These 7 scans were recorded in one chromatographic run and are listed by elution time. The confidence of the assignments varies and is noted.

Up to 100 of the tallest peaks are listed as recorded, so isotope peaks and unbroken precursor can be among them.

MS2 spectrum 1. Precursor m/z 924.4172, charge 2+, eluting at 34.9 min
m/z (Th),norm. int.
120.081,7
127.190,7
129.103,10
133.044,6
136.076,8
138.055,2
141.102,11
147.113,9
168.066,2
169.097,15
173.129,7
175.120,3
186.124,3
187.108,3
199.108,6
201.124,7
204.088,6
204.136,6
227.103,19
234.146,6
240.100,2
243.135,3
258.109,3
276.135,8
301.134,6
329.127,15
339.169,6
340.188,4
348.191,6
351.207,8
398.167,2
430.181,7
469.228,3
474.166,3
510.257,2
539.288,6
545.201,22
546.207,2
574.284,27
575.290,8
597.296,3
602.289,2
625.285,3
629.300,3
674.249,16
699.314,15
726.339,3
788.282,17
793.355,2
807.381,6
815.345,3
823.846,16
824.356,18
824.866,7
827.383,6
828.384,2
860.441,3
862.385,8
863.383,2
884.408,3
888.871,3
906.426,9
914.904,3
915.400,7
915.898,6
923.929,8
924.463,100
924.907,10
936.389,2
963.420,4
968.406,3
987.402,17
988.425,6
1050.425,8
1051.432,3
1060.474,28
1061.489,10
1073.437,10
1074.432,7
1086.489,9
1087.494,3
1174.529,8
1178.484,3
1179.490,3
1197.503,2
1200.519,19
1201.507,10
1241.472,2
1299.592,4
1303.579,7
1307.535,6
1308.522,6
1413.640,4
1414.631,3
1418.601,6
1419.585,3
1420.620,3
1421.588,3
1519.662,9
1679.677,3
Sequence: SIPEIEQNC[Carbamidomethyl]SDPENSK picked at isotope +1, 99%
Calculated monoisotopic mass: 1845.8051 Da
Residues whose order the peaks leave open: S1-I2, P3-E4, C9-D11, P12-E13
Marked peaks: 129.103 is y(1)-18 | 133.044 is imm C(cam) | 147.113 is y(1) | 173.129 is a(2) | 201.124 is b(2) | 234.146 is y(2) | 348.191 is y(3) | 574.284 is y(5) | 575.290 is y(5) iso1 | 815.345 is y(14)-17^2 | 823.846 is y(14)^2 | 914.904 is p-18^2 | 915.400 is p-17^2 | 915.898 is p-17^2 iso1 | 936.389 is y(8) | 1050.425 is y(9) | 1051.432 is y(9) iso1 | 1178.484 is y(10) | 1179.490 is y(10) iso1 | 1307.535 is y(11) | 1420.620 is y(12)

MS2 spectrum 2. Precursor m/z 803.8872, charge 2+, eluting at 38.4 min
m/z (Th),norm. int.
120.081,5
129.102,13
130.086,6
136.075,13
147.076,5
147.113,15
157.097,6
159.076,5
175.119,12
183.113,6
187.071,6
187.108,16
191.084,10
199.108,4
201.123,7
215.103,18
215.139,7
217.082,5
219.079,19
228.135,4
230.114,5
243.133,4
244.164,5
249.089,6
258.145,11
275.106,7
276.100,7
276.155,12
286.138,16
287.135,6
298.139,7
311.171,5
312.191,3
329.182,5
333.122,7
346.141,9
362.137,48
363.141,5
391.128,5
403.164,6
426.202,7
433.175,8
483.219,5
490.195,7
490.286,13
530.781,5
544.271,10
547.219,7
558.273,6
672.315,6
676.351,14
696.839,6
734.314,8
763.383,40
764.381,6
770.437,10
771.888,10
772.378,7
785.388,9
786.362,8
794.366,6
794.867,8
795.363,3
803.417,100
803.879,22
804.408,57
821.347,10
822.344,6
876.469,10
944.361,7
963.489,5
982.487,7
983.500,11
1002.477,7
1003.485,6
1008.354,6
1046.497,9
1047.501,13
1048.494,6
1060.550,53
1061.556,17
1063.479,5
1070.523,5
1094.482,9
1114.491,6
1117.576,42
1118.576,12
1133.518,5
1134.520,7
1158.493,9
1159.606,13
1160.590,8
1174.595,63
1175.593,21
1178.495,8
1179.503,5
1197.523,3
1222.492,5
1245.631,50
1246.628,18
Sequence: TGQC[Carbamidomethyl]PYEPAVQVEK picked at isotope +1, 80%
Marked peaks: 129.102 is y(1)-18 | 130.086 is y(1)-17 | 136.075 is imm Y | 147.113 is y(1) | 159.076 is b(2) | 258.145 is y(2)-18 | 276.155 is y(2) | 287.135 is b(3) | 770.437 is y(7) | 794.867 is p-17^2 | 795.363 is p-17^2 iso1 | 1159.606 is y(10)

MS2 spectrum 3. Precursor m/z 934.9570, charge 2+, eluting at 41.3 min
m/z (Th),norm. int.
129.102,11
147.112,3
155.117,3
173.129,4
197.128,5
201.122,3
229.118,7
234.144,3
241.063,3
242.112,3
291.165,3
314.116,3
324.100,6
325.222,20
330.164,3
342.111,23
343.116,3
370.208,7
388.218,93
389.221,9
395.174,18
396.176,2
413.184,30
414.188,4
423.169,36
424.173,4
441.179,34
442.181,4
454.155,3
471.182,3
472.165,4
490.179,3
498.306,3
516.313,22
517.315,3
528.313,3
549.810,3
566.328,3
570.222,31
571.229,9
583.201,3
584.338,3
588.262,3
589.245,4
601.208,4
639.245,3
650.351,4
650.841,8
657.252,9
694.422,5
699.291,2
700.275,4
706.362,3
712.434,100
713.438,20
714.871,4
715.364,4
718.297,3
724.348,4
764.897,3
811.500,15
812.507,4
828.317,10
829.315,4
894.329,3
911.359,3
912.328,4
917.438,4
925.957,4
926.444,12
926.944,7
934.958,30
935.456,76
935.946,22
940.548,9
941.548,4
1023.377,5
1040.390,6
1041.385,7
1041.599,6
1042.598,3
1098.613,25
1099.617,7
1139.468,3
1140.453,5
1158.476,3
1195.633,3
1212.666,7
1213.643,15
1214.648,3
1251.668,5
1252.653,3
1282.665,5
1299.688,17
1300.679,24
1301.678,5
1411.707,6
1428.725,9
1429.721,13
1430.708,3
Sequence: C[Pyro-carbamidomethyl]PTVESNGTEVPVKPGSK, 75%
Marked peaks: 129.102 is y(1)-18 | 147.112 is y(1) | 173.129 is internal TV-28 | 197.128 is internal VP | 201.122 is internal TV | 229.118 is internal VE | 234.144 is y(2) | 241.063 is b(2) | 242.112 is internal PGS | 291.165 is y(3) | 314.116 is a(3) | 324.100 is b(3)-18 | 325.222 is internal PVK | 330.164 is internal TVE | 342.111 is b(3) | 343.116 is b(3) iso1 | 370.208 is y(4)-18 | 388.218 is y(4) | 389.221 is y(4) iso1 | 413.184 is a(4) | 414.188 is a(4) iso1 | 423.169 is b(4)-18 | 424.173 is b(4)-18 iso1 | 441.179 is b(4) | 442.181 is b(4) iso1 | 498.306 is y(5)-18 | 516.313 is y(5) | 517.315 is y(5) iso1 | 549.810 is y(11)^2 | 566.328 is internal PVKPGS | 570.222 is b(5) | 571.229 is b(5) iso1 | 639.245 is b(6)-18 | 650.351 is y(13)^2 | 657.252 is b(6) | 694.422 is y(7)-18 | 706.362 is y(14)-17^2 | 712.434 is y(7) | 713.438 is y(7) iso1 | 714.871 is y(14)^2 | 811.500 is y(8) | 812.507 is y(8) iso1 | 828.317 is b(8) | 829.315 is b(8) iso1 | 911.359 is b(9)-18 | 912.328 is b(9)-17 | 925.957 is p-18^2 | 926.444 is p-17^2 | 926.944 is p-17^2 iso1 | 934.958 is p^2 | 940.548 is y(9) | 941.548 is y(9) iso1 | 1040.390 is b(10)-18 | 1041.385 is b(10)-17 | 1041.599 is y(10) | 1042.598 is y(10) iso1 | 1098.613 is y(11) | 1099.617 is y(11) iso1 | 1139.468 is b(11)-18 | 1140.453 is b(11)-17 | 1195.633 is y(12)-17 | 1212.666 is y(12) | 1282.665 is y(13)-17 | 1299.688 is y(13) | 1411.707 is y(14)-17 | 1428.725 is y(14) | 1429.721 is y(14) iso1

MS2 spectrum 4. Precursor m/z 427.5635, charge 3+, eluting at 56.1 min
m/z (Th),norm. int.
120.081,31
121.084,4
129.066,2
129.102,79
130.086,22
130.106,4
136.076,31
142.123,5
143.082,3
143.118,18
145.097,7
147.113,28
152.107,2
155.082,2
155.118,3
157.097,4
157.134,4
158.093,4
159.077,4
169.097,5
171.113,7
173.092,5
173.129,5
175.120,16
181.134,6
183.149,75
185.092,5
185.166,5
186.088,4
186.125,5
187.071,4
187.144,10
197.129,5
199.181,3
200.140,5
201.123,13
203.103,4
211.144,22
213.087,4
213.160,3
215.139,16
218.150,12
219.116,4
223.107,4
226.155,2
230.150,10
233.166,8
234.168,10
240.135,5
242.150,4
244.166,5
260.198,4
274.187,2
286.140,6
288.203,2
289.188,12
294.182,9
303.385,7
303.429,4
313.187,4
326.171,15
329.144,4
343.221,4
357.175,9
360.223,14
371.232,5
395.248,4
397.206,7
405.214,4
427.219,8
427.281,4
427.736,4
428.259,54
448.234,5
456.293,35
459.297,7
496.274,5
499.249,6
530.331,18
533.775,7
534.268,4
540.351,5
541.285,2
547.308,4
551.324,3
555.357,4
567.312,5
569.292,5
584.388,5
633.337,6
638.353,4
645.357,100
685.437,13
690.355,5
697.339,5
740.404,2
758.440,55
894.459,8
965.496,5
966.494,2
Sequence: LTTADEVKEFK, 85%
Calculated monoisotopic mass: 1279.6660 Da
Cleavage: one end was not made by the enzyme
Residues whose order the peaks leave open: L1-T2, D5-V7, K8-E9
Marked peaks: 120.081 is imm F | 121.084 is imm F iso1 | 129.102 is y(1)-18 | 130.086 is y(1)-17 | 130.106 is y(1)-18 iso1 | 147.113 is y(1) | 187.144 is a(2) | 197.129 is b(2)-18 | 215.139 is b(2) | 294.182 is y(2) | 405.214 is y(3)-18 | 533.775 is y(9)^2 | 551.324 is y(4) | 894.459 is y(7) | 965.496 is y(8) | 966.494 is y(8) iso1

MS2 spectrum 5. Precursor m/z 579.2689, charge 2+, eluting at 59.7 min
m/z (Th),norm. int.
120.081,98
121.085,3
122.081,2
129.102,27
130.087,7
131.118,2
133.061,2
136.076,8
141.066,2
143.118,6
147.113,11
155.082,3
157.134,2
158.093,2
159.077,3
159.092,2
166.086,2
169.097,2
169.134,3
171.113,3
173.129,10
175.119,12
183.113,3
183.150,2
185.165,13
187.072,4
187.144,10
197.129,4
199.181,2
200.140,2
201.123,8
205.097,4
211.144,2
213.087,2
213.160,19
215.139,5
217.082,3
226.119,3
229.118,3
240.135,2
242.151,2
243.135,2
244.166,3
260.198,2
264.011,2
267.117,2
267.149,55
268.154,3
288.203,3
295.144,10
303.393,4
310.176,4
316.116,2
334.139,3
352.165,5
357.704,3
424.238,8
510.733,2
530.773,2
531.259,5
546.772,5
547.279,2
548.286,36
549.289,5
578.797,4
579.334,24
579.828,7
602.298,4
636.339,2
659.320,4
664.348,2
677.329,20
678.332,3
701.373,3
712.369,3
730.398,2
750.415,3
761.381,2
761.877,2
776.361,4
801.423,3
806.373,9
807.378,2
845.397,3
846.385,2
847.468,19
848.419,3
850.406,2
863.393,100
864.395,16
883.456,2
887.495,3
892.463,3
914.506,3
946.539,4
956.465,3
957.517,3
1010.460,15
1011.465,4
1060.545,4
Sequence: FFGEEPLM[Dioxidation]R, 90%
Calculated monoisotopic mass: 1156.5223 Da
Residues whose order the peaks leave open: P6-M8
Marked peaks: 120.081 is imm F | 121.085 is imm F iso1 | 158.093 is y(1)-17 | 159.077 is internal GE-28 | 175.119 is y(1) | 183.150 is internal PL-28 | 187.072 is internal GE | 205.097 is internal FG | 211.144 is internal PL | 267.149 is a(2) | 268.154 is a(2) iso1 | 295.144 is b(2) | 316.116 is internal GEE | 334.139 is internal FGE | 352.165 is b(3) | 531.259 is y(4)-17 | 548.286 is y(4) | 549.289 is y(4) iso1 | 659.320 is y(5)-18 | 677.329 is y(5) | 678.332 is y(5) iso1 | 806.373 is y(6) | 807.378 is y(6) iso1 | 863.393 is y(7) | 864.395 is y(7) iso1 | 1010.460 is y(8) | 1011.465 is y(8) iso1

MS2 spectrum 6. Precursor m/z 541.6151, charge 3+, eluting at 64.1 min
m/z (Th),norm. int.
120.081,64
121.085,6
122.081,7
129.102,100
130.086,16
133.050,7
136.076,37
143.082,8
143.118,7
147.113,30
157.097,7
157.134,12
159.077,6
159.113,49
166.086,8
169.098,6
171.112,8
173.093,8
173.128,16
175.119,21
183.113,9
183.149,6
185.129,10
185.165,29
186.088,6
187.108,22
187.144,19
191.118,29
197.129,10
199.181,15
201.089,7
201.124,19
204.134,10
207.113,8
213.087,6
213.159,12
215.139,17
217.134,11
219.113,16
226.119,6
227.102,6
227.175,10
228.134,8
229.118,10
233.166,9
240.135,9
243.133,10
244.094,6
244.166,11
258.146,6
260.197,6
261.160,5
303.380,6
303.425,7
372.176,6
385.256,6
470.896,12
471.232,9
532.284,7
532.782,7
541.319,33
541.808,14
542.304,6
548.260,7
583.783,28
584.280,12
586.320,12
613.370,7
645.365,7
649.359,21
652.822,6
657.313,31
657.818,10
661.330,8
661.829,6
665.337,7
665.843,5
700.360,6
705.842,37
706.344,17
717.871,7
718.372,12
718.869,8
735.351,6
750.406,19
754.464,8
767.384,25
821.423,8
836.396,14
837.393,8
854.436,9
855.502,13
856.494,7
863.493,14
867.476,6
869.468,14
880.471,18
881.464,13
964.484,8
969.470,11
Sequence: SVLEEVKTC[Carbamidomethyl]TLEGR picked at isotope +2, 90%
Calculated monoisotopic mass: 1619.8189 Da
Protein: Lethal(2) giant larvae protein-like 1 (Llgl1, A0A2B4RN89)
Protein positions: 116-129
Protein's organism: Stylophora pistillata
Residues whose order the peaks leave open: S1-V2, C9-G13
Marked peaks: 159.113 is a(2) | 169.098 is b(2)-18 | 175.119 is y(1) | 187.108 is b(2) | 532.284 is y(9)^2 | 532.782 is y(9)^2 iso1 | 652.822 is y(11)-17^2 | 661.330 is y(11)^2 | 661.829 is y(11)^2 iso1 | 717.871 is y(12)^2 | 718.372 is y(12)^2 iso1 | 718.869 is y(12)^2 iso2 | 735.351 is y(6) | 836.396 is y(7) | 837.393 is y(7) iso1 | 869.468 is b(8)-17 | 964.484 is y(8)

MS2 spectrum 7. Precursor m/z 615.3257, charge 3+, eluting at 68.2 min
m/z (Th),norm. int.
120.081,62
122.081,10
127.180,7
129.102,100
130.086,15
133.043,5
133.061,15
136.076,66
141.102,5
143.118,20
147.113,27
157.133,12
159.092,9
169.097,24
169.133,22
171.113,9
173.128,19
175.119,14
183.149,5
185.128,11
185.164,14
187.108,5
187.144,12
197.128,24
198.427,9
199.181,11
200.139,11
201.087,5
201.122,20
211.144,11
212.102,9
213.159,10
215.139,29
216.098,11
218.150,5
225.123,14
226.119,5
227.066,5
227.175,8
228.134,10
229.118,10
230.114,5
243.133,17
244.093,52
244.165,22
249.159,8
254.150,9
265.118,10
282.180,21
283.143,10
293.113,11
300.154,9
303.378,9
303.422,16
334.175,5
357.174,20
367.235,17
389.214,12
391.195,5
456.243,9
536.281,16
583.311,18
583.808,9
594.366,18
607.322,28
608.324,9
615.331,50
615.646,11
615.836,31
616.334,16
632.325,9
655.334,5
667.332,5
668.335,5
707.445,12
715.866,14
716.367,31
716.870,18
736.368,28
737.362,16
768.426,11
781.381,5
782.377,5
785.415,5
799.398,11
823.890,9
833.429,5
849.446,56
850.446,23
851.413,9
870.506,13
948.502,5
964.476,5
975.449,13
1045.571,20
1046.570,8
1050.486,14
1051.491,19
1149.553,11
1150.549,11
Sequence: ELGIPAIVGC[Carbamidomethyl]GDATDKVK picked at isotope +1, 90%
Calculated monoisotopic mass: 1841.9557 Da
Residues whose order the peaks leave open: E1-L2, P5-I7, G9-C10, G11-K16
Marked peaks: 129.102 is y(1)-18 | 130.086 is y(1)-17 | 133.043 is imm C(cam) | 147.113 is y(1) | 215.139 is a(2) | 225.123 is b(2)-18 | 243.133 is b(2) | 300.154 is b(3) | 715.866 is y(14)^2 | 716.367 is y(14)^2 iso1 | 716.870 is y(14)^2 iso2 | 799.398 is b(16)^2 | 833.429 is y(8) | 975.449 is y(9)-18 | 1050.486 is y(10) | 1051.491 is y(10) iso1 | 1149.553 is y(11) | 1150.549 is y(11) iso1

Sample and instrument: For digestion, trypsin was used. Fragmentation | HCD.